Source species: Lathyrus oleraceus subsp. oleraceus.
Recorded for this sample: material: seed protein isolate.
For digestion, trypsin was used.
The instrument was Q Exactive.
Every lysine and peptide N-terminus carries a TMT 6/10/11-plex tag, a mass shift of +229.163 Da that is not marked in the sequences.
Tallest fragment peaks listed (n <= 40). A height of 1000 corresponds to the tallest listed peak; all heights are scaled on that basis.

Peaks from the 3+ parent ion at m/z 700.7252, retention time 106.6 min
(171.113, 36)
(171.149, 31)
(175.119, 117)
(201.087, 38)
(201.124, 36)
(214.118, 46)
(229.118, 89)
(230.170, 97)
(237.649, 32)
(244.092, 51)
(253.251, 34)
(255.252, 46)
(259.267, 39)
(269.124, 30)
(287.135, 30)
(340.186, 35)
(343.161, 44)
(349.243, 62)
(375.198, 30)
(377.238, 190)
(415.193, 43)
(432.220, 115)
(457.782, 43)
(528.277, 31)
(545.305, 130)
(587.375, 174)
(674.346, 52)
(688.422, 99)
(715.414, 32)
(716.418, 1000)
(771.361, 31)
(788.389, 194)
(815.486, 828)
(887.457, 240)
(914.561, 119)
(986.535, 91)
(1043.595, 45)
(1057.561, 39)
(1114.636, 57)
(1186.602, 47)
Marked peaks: 716.418 = b4, 815.486 = b5, 887.457 = y8, 788.389 = y7, 377.238 = b1, 587.375 = b3, 545.305 = y5, 914.561 = b6, 175.119 = y1, 432.220 = y4, 688.422 = a4, 230.170 = intact tag, 229.118 = int. EV, 349.243 = a1, 1114.636 = b8, 674.346 = y6, 244.092 = int. NE, 1186.602 = y11, 214.118 = int. VN, 1043.595 = b7, 343.161 = int. VNE, 415.193 = y4-NH3, 1057.561 = y10, 201.087 = int. EA, 201.124 = int. EV-CO, 171.113 = int. AV, 340.186 = int. PLE, 528.277 = y5-NH3, 771.361 = y7-NH3, 375.198 = y3, 287.135 = y2-NH3
Plausible peptides: {"FPLEVVEAVVNEIGAER": "99%"}
Mods: only the fixed ones | Chemical formula: C92[13C]4H155N22[15N]O29 | Calculated monoisotopic mass: 2099.1466 Da | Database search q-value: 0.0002 | Measured neutral mass: 2099.154 Da